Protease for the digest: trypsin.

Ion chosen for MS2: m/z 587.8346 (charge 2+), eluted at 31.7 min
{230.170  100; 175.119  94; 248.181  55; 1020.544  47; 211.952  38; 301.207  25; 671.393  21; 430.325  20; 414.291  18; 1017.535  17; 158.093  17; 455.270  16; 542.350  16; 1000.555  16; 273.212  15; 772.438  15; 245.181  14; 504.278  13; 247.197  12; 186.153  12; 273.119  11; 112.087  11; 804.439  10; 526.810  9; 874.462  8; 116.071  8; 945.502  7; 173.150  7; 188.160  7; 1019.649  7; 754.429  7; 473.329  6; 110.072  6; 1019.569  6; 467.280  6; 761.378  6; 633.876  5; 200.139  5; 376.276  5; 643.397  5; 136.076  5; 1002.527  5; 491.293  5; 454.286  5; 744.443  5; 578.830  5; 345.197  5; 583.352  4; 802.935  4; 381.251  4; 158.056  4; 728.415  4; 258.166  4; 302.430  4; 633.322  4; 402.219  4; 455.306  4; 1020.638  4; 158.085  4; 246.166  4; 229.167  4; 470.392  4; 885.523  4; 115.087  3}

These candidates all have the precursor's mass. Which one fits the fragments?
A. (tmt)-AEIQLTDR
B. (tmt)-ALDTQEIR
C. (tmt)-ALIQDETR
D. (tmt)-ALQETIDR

D; (tmt)-ALQETIDR. Matching the b and y ions to the spectrum gives 7 for A, 6 for B, 6 for C and 12 for D.

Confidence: 0.99
Marked peaks:
ion	m/z
imm. R-NH3	112.087
y1-NH3+	158.093
y1+	175.119
cleaved tag	230.170
y2-NH3+	273.119
a1+	273.212
b1+	301.207
b2+	414.291
y4+	504.278
b3+	542.350
precursor-H2O++	578.830
y5+	633.322
a4+	643.397
b4+	671.393
a5+	744.443
b5-H2O+	754.429
y6+	761.378
b5+	772.438
y7+	874.462
b6+	885.523
b7+	1000.555